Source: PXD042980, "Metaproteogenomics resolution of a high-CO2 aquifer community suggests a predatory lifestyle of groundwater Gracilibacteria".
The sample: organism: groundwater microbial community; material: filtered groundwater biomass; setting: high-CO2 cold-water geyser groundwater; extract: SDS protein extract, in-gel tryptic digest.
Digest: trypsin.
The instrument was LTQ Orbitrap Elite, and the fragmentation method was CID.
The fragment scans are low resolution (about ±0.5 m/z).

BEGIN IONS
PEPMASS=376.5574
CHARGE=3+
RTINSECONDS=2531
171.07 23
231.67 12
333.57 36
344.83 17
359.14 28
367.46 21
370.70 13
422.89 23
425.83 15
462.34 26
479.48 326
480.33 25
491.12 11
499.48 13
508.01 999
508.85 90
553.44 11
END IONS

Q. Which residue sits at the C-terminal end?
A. Lysine, written K.

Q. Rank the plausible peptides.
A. LGLRPEPFAK
Probability: 99%

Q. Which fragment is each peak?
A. 171.07 [b2] | 422.89 [y7²⁺] | 462.34 [y4] | 479.48 [y8²⁺] | 508.01 [y9²⁺]

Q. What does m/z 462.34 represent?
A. For m/z 462.34, the assignment is y4: the last 4 residues (PFAK), charge 1+.

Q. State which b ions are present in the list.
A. b2.

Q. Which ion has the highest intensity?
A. Identity of m/z 508.01: y9²⁺ - the last 9 residues (GLRPEPFAK), charge 2+.

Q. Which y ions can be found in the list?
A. y4, y7, y8 and y9.